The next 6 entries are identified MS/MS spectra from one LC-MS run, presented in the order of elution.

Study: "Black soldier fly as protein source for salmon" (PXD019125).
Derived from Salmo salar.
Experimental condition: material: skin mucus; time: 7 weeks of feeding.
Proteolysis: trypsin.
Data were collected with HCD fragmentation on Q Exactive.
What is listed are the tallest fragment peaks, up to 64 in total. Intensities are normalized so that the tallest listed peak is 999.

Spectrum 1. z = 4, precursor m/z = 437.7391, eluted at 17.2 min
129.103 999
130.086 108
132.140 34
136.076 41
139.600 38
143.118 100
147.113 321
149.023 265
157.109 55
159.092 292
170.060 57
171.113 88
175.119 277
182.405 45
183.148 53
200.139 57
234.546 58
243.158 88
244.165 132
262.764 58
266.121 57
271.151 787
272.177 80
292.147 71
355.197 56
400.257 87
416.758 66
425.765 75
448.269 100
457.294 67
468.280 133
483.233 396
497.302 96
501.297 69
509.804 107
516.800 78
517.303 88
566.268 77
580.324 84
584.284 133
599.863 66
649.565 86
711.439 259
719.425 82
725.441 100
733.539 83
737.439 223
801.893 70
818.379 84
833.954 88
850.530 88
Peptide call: RNPDTQWITRPVHK [0.90]
Annotation:
147.11: y1
737.44: y6
850.53: y7
425.77: y7^2
271.15: b2
483.23: b4
584.28: b5
129.10: y1-H2O
130.09: y1-NH3
719.43: y6-H2O
416.76: y7-H2O^2
509.80: y8-H2O^2
566.27: b5-H2O
243.16: a2
159.09: immonium W

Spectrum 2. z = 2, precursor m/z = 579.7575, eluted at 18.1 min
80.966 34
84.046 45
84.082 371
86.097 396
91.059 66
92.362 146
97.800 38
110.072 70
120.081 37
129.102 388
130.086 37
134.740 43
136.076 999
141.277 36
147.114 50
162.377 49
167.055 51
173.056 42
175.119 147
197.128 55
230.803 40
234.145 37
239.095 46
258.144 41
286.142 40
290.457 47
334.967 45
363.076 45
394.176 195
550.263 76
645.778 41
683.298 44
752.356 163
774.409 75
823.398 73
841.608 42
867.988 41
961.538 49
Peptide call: DGYATTGVC[Carbamidomethyl]SK [0.99]
Annotation:
147.11: y1
234.15: y2
394.18: y3
550.26: y5
752.36: y7
823.40: y8
173.06: b2
129.10: y1-H2O
130.09: y1-NH3
258.14: internal TGV
84.08: immonium K-NH3
136.08: immonium Y

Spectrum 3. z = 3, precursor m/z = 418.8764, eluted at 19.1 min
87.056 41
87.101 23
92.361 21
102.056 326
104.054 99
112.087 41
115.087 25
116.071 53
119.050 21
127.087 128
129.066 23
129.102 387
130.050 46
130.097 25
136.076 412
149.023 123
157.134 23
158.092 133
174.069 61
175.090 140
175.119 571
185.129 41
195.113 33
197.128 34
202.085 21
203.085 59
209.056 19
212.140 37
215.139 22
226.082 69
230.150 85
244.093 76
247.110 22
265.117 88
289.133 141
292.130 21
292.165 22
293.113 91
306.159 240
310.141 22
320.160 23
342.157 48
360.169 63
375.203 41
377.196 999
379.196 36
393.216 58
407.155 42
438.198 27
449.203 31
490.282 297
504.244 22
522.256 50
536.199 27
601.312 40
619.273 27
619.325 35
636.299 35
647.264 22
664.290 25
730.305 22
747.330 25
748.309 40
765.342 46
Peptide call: TKYENELAMR [0.98]
Annotation:
175.12: y1
306.16: y2
377.20: y3
490.28: y4
619.33: y5
230.15: b2
393.22: b3
522.26: b4
636.30: b5
765.34: b6
158.09: y1-NH3
289.13: y2-NH3
360.17: y3-NH3
601.31: y5-H2O
212.14: b2-H2O
375.20: b3-H2O
504.24: b4-H2O
619.27: b5-NH3
310.14: b5-NH3^2
747.33: b6-H2O
748.31: b6-NH3
157.13: internal LA-CO
175.09: internal AM-CO
185.13: internal LA
203.09: internal AM
226.08: internal EN-H2O
244.09: internal EN
265.12: internal YE-CO
292.17: internal KY
293.11: internal YE
407.16: internal YEN
536.20: internal YENE
87.06: immonium N
102.06: immonium E
104.05: immonium M
112.09: immonium R-NH3
136.08: immonium Y

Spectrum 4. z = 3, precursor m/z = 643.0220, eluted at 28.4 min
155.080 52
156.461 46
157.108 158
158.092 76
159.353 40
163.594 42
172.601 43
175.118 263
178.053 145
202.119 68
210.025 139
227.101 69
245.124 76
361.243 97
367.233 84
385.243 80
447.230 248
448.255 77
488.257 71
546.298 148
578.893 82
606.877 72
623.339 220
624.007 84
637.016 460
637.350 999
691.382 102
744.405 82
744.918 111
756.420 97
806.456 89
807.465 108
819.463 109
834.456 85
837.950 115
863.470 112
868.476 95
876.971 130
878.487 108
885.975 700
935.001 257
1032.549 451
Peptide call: RPGELVSRPEFIVGGASR [0.90]
Annotation:
175.12: y1
447.23: y5
546.30: y6
806.46: y8
1032.55: y10
885.98: y17^2
448.26: b8^2
691.38: b12^2
876.97: b17^2
157.11: y1-H2O
158.09: y1-NH3
245.12: y2-NH3
878.49: b8-NH3
637.02: precursor-H2O^3
637.35: precursor-NH3^3
155.08: internal PG
227.10: internal PE

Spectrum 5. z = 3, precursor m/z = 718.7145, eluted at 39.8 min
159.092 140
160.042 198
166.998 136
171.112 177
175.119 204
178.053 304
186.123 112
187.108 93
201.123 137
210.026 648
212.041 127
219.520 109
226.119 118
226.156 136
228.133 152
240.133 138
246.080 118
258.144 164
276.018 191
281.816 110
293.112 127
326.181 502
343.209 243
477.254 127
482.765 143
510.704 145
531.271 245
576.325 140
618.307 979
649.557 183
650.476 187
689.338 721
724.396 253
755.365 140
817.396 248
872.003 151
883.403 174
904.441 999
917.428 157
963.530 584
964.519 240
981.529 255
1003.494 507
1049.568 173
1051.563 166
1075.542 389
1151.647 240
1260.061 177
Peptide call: KAQGPLEVASVAVSQASGMPAR [0.90]
Annotation:
175.12: y1
343.21: y3
531.27: y5
618.31: y6
689.34: y7
817.40: y8
904.44: y9
1003.49: y10
724.40: b7
981.53: b10
1151.65: b12
576.33: b12^2
326.18: y3-NH3
963.53: b10-H2O
964.52: b10-NH3
482.77: b10-NH3^2
171.11: internal VA
187.11: internal SV
240.13: internal VAS-H2O
258.14: internal VAS

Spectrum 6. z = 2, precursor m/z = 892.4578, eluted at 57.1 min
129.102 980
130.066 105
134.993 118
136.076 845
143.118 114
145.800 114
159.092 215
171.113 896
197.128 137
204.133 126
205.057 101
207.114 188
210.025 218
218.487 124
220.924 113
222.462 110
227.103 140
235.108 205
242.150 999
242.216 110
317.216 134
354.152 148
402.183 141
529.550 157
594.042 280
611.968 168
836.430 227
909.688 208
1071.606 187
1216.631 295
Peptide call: AVAYYPDMVNMIVLGK [0.90]
Annotation:
204.13: y2
317.22: y3
1216.63: y11
171.11: b2
242.15: b3
129.10: y1-H2O
143.12: a2
235.11: internal AY
136.08: immonium Y